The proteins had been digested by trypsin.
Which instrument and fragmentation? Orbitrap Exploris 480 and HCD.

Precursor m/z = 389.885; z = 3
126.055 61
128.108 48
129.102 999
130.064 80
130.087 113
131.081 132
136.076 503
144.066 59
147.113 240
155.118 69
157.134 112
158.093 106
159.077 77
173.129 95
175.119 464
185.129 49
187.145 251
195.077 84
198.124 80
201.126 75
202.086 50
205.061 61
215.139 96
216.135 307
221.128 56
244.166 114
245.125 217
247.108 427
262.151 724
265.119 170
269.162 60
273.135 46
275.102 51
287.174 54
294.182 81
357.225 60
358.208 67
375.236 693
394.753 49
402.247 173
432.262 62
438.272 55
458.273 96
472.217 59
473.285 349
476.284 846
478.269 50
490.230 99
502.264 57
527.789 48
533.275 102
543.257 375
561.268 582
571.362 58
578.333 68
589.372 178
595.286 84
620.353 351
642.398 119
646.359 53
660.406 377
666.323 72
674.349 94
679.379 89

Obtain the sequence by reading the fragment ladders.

Neutral precursor mass: 1166.633 Da, from m/z 389.885 at charge 3+.

y series, C-terminal residue first, counted from water plus a proton (19.018):
y1 175.119: +156.101 = R
y2 262.151: +87.032 = S
y3 375.236: +113.085 = L/I
y4 476.284: +101.048 = T
y5 589.372: +113.088 = L/I
y6 660.406: +71.034 = A
Whole peptide (MH+) minus the last y ion: 507.23 = a gap, left open

Reading, N- to C-terminus: <507.23>ALTLSR (unresolved stretches are given as masses). L stands for leucine or isoleucine, which have the same mass.

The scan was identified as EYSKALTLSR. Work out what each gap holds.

- EYSK: calculated 507.233, observed 507.23
Whole peptide: calculated 1166.630 Da, measured 1166.633.

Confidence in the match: confident, 99%
What each peak is: y1 = 175.119, y2 = 262.151, y3 = 375.236, y4 = 476.284, y5 = 589.372, y6 = 660.406, y7++ = 394.753, y8++ = 438.272, y1-NH3 = 158.093, y2-NH3 = 245.125, y3-H2O = 357.225, y3-NH3 = 358.208, y4-H2O = 458.273, y5-H2O = 571.362, y6-H2O = 642.398, b2-H2O = 275.102, b4-H2O = 490.230, b5-H2O = 561.268, b6-H2O = 674.349, a2 = 265.119, internal AL-CO = 157.134, internal AL = 185.129, internal LT-CO = 187.145, internal SK-H2O = 198.124, internal LT = 215.139, internal SK = 216.135, internal SKA-H2O = 269.162, internal SKA = 287.174, Imm-Y = 136.076